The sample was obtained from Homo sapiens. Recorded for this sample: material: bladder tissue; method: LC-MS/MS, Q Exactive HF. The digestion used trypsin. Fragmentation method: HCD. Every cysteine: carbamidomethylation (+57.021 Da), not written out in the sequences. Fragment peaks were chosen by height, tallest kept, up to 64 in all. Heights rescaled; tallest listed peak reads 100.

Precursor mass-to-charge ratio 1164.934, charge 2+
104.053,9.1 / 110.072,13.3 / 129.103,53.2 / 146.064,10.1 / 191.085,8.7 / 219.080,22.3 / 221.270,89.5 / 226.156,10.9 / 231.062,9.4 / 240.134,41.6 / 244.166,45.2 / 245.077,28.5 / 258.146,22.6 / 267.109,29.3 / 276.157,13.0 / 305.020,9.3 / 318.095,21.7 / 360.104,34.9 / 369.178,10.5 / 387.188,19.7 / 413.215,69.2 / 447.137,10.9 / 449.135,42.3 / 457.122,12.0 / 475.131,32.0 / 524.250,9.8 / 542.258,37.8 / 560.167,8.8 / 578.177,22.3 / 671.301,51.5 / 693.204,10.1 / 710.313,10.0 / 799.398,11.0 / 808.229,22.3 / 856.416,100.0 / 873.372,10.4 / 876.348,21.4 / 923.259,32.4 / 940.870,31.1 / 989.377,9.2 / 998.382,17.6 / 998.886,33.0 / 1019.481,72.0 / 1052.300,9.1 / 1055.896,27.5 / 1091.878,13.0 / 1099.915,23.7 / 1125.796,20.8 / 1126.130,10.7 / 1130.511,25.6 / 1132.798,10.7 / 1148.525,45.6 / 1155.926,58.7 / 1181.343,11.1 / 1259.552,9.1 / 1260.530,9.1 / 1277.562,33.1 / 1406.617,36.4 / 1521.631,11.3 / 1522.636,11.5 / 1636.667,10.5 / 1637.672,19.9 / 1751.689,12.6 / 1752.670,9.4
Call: MSDDEDDDEEEYGKEEHEK [very strong]
Chemical formula: C92H133N23O46S
Monoisotopic mass: 2327.8496 Da
Matched intensity: 80%
Bonds covered: 17 of 18
From protein: Transcription elongation factor SPT6 (SUPT6H, Q7KZ85)
Species: Homo sapiens
Peak annotations: {"y7+": 856.416, "y8+": 1019.481, "y3+": 413.215, "precursor-H2O++": 1155.926, "y1-H2O+": 129.103, "y5+": 671.301, "y9+": 1148.525, "b4+": 449.135, "y4+": 542.258, "y11+": 1406.617, "DDE internal": 360.104, "y10+": 1277.562, "y16++ iso1": 998.886, "b8+": 923.259, "DDED internal": 475.131, "y15++": 940.870, "EH internal": 267.109, "DE internal": 245.077, "y17++": 1055.896, "y9-H2O+": 1130.511, "y2-H2O+": 258.146, "b2+": 219.080, "b5+": 578.177, "b7+": 808.229, "SDD internal": 318.095, "y14++": 876.348, "y13+ iso1": 1637.672, "KEE internal": 387.188, "y16++": 998.382, "immonium H": 110.072, "b18++": 1091.878, "y2+": 276.157, "y14+": 1751.689, "y12+ iso1": 1522.636, "y12+": 1521.631, "b10+": 1181.343, "y6+": 799.398, "SDDE internal": 447.137, "y13+": 1636.667, "KEE-H2O internal": 369.178, "b6+": 693.204, "y4-H2O+": 524.250, "DD internal": 231.062, "y16-H2O++": 989.377, "y10-H2O+": 1259.552, "b9+": 1052.300, "immonium M": 104.053, "y10-NH3+": 1260.530, "b5-H2O+": 560.167, "a2+": 191.085}